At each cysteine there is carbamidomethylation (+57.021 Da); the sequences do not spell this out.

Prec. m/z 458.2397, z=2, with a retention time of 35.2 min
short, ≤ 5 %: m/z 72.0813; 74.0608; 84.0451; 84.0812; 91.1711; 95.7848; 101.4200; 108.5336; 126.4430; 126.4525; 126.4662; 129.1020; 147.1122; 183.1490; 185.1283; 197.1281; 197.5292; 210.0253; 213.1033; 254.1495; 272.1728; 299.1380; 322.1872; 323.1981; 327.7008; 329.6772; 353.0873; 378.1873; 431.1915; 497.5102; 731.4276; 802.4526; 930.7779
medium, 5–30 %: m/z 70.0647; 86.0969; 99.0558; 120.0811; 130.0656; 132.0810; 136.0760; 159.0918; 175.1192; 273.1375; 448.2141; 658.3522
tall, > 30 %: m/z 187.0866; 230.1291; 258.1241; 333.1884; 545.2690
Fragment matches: 175.1192 y1 +R, 333.1884 y3 +TG, 448.2141 y4 +D, 545.2690 y5 +P, 273.1375 y5 2+, 658.3522 y6 +L, 329.6772 y6 2+, 258.1241 b2 +AW, 431.1915 y4-NH3, 230.1291 a2, 70.0647 immonium P, 74.0608 immonium T, 86.0969 immonium L/I, 159.0918 immonium W
Best match: AWLPDTGR
Probability correct: 0.99
PTMs: none | Formula: C41H62N12O12 | Calculated mass: 914.4610 Da | Precursor mass error: +4.2 ppm | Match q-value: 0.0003 | Source protein: alpha-glucosidase (SMACR_08406, A0A8S8ZKS2) | Location: 999-1006 | Observed mass: 914.465 Da

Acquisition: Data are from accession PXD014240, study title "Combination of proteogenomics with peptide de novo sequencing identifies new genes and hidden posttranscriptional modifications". Sample: Sordaria macrospora. Sample conditions: strain: R19027 (wild type); genotype: wild type; genome: PRJNA391581; material: mycelium; time: 7 days; medium: BMM liquid medium; method: trypsin digestion, pH 8. Enzyme used for proteolysis: trypsin.